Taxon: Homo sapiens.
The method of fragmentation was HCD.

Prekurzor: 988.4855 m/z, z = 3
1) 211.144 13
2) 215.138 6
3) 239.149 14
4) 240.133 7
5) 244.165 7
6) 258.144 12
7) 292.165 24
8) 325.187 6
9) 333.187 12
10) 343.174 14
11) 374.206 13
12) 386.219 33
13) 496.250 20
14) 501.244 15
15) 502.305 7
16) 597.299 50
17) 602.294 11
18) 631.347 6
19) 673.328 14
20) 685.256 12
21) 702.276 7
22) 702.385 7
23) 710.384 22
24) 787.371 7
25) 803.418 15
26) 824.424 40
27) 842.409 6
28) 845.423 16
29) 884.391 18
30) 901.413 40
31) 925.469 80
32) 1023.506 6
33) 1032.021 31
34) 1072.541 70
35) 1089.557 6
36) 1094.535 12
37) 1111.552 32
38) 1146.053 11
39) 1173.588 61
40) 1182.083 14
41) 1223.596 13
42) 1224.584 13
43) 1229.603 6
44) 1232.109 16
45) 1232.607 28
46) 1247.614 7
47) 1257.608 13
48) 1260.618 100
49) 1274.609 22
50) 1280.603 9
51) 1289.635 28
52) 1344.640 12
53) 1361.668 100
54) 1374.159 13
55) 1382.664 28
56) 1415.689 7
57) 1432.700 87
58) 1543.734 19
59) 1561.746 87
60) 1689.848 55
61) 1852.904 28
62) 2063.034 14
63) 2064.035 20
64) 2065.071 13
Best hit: AKWDTANNPLYKEATSTFTNITYRGT
Certainty: 0.99
PTMs: none; Error: -3.9 ppm; Protein's organism: Homo sapiens; Measured neutral mass: 2962.435 Da; Residues whose order the peaks leave open: A1-K2, P9-L10, R24-T26
Assigned peaks: 211.144: int PL; 215.138: int IT; 240.133: int KE-H2O; 258.144: int KE; 292.165: int YK; 325.187: int NPL; 333.187: y3; 374.206: int PLY; 386.219: b3; 496.250: y4; 501.244: b4; 502.305: int PLYK; 597.299: y5; 602.294: b5; 631.347: int PLYKE; 673.328: b6; 702.385: int PLYKEA; 710.384: y6; 787.371: b7; 824.424: y7; 845.423: y15^2+; 884.391: b8-NH3; 901.413: b8; 925.469: y8; 1023.506: y18-NH3^2+; 1032.021: y18^2+; 1072.541: y9; 1094.535: b10-NH3; 1111.552: b10; 1173.588: y10; 1223.596: y22-NH3^2+; 1232.109: y22^2+; 1232.607: y22^2+ isotope; 1260.618: y11; 1274.609: b11; 1344.640: y12-NH3; 1361.668: y12; 1374.159: y24-NH3^2+; 1382.664: y24^2+; 1415.689: y13-NH3; 1432.700: y13; 1543.734: y14-H2O; 1561.746: y14; 1689.848: y15; 1852.904: y16; 2063.034: y18; 2064.035: y18 isotope